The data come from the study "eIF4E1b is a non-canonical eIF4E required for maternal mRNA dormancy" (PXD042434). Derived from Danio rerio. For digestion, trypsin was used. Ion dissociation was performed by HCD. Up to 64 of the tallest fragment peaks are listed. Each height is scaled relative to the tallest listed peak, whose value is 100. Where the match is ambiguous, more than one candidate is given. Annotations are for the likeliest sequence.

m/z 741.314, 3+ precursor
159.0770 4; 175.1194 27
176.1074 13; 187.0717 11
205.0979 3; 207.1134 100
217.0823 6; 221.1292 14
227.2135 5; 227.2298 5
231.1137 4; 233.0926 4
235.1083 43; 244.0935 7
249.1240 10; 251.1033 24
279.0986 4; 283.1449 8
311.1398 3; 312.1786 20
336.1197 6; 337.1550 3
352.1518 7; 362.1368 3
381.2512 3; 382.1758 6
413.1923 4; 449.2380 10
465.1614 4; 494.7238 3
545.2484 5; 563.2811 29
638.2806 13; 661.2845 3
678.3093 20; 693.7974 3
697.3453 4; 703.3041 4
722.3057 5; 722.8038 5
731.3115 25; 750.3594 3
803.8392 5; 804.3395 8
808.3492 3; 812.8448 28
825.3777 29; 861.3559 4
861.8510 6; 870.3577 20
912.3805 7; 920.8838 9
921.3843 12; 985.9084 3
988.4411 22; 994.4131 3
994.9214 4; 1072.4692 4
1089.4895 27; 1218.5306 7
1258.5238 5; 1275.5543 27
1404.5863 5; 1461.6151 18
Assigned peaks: 175.1194 (y1 +R), 312.1786 (y2 +H), 449.2380 (y3 +H), 563.2811 (y4 +N), 678.3093 (y5 +D), 825.3777 (y6 +F), 413.1923 (y6++), 988.4411 (y7 +Y), 494.7238 (y7++), 1089.4895 (y8 +T), 545.2484 (y8++), 1218.5306 (y9 +E), 1275.5543 (y10 +G), 638.2806 (y10++), 1404.5863 (y11 +E), 1461.6151 (y12 +G), 731.3115 (y12++), 812.8448 (y13++ +Y), 870.3577 (y14++ +N[+0.9840]), 920.8838 (y15++ +T), 994.4131 (y16++ +F), 235.1083 (b2 +AY), 382.1758 (b3 +F), 661.2845 (y5-NH3), 808.3492 (y6-NH3), 1072.4692 (y8-NH3), 1258.5238 (y10-NH3), 693.7974 (y11-H2O++), 722.3057 (y12-H2O++), 722.8038 (y12-NH3++), 803.8392 (y13-H2O++), 861.3559 (y14-H2O++), 861.8510 (y14-NH3++), 985.9084 (y16-NH3++), 207.1134 (a2), 159.0770 (GE-CO internal), 187.0717 (GE internal), 217.0823 (TN[+0.9840] internal), 221.1292 (FT-CO internal), 231.1137 (FT-H2O internal), 244.0935 (GEG internal), 249.1240 (FT internal), 251.1033 (N[+0.9840]Y-CO internal), 279.0986 (N[+0.9840]Y internal), 283.1449 (YF-CO internal), 311.1398 (YF internal), 336.1197 (N[+0.9840]YG internal), 465.1614 (N[+0.9840]YGE internal), 804.3395 (y13-H2O++ M+1), 921.3843 (y15++ M+1), 994.9214 (y16++ M+1)
Interpretation: AYFTN[+0.9840]YGEGETYFDNHHR
Conf.: 0.99
Monoisotopic mass: 2220.9137 Da | Share of listed intensity explained: 91% | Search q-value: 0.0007 | Protein: Zygote arrest protein 1 (zar1, Q7T3T8) | Species: Danio rerio | Measured neutral mass: 2220.920 Da | Order taken from the database: A1-Y2